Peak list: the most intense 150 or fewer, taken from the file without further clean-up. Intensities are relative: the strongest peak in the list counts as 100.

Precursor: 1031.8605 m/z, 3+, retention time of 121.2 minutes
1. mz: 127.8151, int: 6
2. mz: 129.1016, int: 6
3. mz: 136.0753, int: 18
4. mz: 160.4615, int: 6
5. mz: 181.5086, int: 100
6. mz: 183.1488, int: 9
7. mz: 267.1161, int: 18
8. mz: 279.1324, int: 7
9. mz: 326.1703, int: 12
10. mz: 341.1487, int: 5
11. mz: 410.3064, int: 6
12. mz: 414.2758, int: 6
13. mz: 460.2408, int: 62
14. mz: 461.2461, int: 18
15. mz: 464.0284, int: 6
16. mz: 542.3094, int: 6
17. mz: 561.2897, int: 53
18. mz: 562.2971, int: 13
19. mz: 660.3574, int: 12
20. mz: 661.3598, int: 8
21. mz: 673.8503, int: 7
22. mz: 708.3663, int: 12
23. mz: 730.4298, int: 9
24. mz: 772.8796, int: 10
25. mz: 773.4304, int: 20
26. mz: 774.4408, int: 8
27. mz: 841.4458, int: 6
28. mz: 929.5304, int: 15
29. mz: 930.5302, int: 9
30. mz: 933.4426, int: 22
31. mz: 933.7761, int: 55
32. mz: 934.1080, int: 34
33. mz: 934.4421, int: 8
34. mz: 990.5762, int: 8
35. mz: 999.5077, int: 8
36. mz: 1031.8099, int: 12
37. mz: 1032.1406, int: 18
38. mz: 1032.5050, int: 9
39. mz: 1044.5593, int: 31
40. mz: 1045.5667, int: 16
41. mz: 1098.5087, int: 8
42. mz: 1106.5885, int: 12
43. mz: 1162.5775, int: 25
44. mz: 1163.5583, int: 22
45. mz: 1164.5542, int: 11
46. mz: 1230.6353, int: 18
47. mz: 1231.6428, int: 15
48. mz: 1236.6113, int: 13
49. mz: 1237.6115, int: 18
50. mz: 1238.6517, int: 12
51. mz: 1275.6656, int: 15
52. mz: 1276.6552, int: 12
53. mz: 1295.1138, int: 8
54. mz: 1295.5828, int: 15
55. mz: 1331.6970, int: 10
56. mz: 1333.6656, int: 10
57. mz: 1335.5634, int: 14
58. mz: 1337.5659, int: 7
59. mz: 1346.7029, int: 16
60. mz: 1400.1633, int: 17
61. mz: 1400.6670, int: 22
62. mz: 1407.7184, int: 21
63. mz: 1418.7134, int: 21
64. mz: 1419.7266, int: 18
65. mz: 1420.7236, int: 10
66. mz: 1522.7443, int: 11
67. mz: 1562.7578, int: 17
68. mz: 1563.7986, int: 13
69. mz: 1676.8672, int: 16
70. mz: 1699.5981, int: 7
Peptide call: KILGQEGDASYLASEISTWDGVIVTPSEK 99%
Molecular formula: C137H217N33O48 | Theoretical neutral mass: 3092.5554 Da | Precursor mass error: +1.4 ppm | Explained intensity: 44% | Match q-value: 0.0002 | Protein match: Interleukin enhancer-binding factor 2 (ILF2, Q12905) | Residues: 328-356 | Measured neutral mass: 3092.560 Da
Peak annotations: 460.2408 y4, 561.2897 y5, 660.3574 y6, 773.4304 y7, 929.5304 y9, 1044.5593 y10, 1230.6353 y11, 1331.6970 y12, 1418.7134 y13, 841.4458 b8, 999.5077 b10, 1162.5775 b11, 1275.6656 b12, 1346.7029 b13, 673.8503 b13++, 1562.7578 b15, 129.1016 y1-H2O, 708.3663 b14-H2O++, 772.8796 b15-H2O++, 136.0753 Imm-Y, 461.2461 y4 isotope, 562.2971 y5 isotope, 661.3598 y6 isotope, 774.4408 y7 isotope, 930.5302 y9 isotope, 1045.5667 y10 isotope, 1231.6428 y11 isotope, 1419.7266 y13 isotope, 1420.7236 y13 2nd isotope

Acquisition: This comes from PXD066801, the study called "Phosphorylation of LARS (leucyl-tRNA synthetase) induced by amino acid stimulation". Derived from Homo sapiens. Conditions of this sample: strain: HEK293T; material: cells; genotype: overexpression of FLAG-tagged LARS; extract: anti-FLAG affinity purification, in-gel digest of LARS band. The digestion used trypsin. Acquisition was done on Orbitrap Eclipse.